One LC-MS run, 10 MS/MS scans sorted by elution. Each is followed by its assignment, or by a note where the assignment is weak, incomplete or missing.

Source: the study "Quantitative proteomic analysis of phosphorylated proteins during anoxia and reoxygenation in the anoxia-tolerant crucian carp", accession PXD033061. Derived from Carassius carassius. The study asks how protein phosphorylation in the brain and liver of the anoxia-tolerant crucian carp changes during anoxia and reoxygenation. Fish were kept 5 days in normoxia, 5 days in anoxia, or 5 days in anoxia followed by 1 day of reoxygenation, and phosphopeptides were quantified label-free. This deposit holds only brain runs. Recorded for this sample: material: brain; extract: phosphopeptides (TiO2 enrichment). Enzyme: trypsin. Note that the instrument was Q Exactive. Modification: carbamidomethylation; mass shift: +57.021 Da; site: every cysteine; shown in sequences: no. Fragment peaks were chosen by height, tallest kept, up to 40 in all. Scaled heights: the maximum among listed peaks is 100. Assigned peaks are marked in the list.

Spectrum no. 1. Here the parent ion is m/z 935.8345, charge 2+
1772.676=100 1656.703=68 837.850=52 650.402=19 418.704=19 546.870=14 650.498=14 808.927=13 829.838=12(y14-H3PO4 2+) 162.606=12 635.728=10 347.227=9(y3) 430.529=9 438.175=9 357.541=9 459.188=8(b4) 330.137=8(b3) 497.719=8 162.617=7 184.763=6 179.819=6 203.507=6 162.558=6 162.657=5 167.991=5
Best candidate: NSQEES[Phospho]EDS[Phospho]DDKLSK, 50%; alternatively NSQEESEDS[Phospho]DDKLS[Phospho]K, 15%; alternatively NSQEES[Phospho]EDSDDKLS[Phospho]K, 15%; alternatively other, 20%
Localization is not certain.

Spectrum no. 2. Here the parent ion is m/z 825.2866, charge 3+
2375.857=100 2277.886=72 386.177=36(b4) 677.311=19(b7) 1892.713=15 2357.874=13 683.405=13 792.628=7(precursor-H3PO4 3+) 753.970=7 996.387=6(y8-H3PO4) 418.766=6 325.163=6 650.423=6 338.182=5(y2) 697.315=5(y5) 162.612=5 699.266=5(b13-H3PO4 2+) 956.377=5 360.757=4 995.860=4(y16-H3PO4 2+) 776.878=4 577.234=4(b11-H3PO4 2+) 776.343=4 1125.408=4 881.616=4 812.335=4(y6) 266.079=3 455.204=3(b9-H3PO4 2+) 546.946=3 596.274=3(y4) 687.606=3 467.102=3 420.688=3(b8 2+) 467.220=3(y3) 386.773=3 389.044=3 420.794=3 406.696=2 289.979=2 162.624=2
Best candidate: GGRDPGHYS[Phospho]EDEDS[Phospho]DTEEYR, 99%
Modified residues: phosphorylation on S9 and phosphorylation on S14; Formula: C93H134N28O48P2; Cleavages seen: 8 of 19

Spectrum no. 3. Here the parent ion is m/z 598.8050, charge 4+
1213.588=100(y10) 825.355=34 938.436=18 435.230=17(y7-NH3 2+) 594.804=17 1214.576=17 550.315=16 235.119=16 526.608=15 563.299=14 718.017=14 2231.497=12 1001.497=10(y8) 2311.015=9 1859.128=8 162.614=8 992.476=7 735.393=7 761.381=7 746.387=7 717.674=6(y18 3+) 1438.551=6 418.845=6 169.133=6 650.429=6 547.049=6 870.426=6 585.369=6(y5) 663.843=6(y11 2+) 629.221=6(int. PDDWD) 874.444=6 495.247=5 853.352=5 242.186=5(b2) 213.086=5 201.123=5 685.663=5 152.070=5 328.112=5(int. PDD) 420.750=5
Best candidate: LKPHLM[Oxidation]SQDIPDDWDKNPVK, 90%
Modified residues: oxidation on M6; Formula: C106H166N28O33S; Cleavages seen: 5 of 19

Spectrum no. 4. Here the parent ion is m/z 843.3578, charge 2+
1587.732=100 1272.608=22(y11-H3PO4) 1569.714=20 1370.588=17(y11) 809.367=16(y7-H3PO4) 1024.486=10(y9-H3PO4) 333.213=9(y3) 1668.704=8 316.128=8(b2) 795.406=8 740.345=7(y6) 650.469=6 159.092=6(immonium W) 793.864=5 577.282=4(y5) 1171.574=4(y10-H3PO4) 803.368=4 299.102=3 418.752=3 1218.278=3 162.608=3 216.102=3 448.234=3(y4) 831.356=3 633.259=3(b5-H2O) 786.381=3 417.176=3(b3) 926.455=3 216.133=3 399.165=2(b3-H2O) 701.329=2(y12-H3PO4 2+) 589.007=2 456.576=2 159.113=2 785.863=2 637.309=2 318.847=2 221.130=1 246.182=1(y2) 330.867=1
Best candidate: WETFSKS[Phospho]YEDSVK, 80%; alternatively WETFS[Phospho]KSYEDSVK, 20%
Localization is not certain.

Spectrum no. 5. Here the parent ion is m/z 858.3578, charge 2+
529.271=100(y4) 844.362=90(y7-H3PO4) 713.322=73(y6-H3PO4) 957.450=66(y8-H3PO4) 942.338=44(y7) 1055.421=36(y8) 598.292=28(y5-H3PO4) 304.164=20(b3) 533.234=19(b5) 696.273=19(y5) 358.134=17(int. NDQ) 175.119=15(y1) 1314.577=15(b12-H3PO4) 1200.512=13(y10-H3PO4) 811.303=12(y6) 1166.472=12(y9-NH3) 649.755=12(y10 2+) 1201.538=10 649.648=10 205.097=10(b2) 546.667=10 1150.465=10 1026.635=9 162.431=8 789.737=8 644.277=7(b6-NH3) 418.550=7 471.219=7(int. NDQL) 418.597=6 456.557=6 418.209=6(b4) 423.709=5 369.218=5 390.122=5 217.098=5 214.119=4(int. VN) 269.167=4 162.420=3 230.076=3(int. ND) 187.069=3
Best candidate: FGVNDQLMDS[Phospho]PQER, 99%
Modified residues: phosphorylation on S10; Formula: C68H107N20O28PS; Cleavages seen: 10 of 13

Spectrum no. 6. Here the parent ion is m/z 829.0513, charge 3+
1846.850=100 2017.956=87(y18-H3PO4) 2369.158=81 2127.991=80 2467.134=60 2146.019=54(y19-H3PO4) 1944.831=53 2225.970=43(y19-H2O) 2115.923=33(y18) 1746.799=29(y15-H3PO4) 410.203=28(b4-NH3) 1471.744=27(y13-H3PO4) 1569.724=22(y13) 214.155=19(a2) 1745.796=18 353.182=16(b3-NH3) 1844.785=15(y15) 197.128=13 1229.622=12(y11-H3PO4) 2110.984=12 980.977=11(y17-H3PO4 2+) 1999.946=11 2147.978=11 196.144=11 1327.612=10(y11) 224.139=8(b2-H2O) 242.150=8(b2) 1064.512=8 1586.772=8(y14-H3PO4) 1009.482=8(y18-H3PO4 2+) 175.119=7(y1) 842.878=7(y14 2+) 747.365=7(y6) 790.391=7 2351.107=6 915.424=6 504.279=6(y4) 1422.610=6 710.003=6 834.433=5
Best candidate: QIQGLTCDLESLRGS[Phospho]NESLER, 70%; alternatively QIQGLTCDLES[Phospho]LRGSNESLER, 25%
Localization is not certain.

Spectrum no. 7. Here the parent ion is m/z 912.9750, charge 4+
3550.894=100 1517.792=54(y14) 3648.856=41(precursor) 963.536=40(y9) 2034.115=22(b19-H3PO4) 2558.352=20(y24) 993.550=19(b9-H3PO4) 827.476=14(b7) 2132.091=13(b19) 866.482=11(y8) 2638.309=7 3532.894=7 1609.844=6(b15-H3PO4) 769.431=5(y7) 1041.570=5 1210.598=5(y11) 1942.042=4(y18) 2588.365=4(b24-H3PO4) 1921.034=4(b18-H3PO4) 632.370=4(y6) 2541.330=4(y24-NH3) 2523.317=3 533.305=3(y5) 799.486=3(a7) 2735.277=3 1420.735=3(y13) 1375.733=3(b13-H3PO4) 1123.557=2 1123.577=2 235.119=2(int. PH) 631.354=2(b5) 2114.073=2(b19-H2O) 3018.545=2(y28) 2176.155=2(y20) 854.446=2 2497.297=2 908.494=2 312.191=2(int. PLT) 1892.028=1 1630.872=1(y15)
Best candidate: RYPLTPVPS[Phospho]PPSTPHPTLIPPLSCPPHVGSLTR, 85%; alternatively other, 15%
Modified residues: phosphorylation on S9; Formula: C163H259N44O47PS; Cleavages seen: 14 of 32

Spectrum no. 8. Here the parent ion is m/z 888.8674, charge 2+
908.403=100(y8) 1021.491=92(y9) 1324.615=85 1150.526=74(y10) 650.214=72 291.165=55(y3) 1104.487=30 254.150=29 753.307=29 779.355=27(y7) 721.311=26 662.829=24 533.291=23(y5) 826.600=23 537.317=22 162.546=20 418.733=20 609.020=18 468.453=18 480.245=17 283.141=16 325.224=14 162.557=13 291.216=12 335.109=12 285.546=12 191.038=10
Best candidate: TT[Phospho]TNEELEDMLESGK, 35%; alternatively T[Phospho]TTNEELEDMLESGK, 30%; alternatively TTT[Phospho]NEELEDMLESGK, 25%
Localization is not certain.

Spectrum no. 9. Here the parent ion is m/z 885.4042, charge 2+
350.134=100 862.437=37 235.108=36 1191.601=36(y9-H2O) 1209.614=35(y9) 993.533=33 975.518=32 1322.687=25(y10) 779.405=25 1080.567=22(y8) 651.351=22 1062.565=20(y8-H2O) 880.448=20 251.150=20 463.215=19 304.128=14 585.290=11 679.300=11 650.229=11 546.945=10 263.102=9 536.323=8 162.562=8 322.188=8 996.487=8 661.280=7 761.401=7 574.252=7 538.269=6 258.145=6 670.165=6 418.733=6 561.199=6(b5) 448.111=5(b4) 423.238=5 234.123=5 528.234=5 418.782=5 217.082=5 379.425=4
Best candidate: GDCDLETCRLFIDR, 60%; alternatively other, 40%

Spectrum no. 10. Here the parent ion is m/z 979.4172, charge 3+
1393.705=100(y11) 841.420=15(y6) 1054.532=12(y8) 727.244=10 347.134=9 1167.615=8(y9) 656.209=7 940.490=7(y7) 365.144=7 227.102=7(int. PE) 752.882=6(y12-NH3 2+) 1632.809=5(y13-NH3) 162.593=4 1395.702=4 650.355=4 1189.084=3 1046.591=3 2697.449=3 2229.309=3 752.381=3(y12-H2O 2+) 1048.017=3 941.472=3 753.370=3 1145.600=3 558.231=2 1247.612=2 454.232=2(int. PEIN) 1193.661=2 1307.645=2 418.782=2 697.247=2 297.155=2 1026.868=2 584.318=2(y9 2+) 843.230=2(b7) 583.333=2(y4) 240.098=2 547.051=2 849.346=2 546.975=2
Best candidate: [Gln->pyro-Glu]-QTS[Phospho]T[Phospho]PNASDLEQQPEINVEEWLHK, 40%; alternatively [Gln->pyro-Glu]-QT[Phospho]ST[Phospho]PNASDLEQQPEINVEEWLHK, 25%; alternatively [Gln->pyro-Glu]-QT[Phospho]S[Phospho]TPNASDLEQQPEINVEEWLHK, 10%; alternatively [Gln->pyro-Glu]-QTST[Phospho]PNAS[Phospho]DLEQQPEINVEEWLHK, 5%; alternatively other, 20%
Localization is not certain.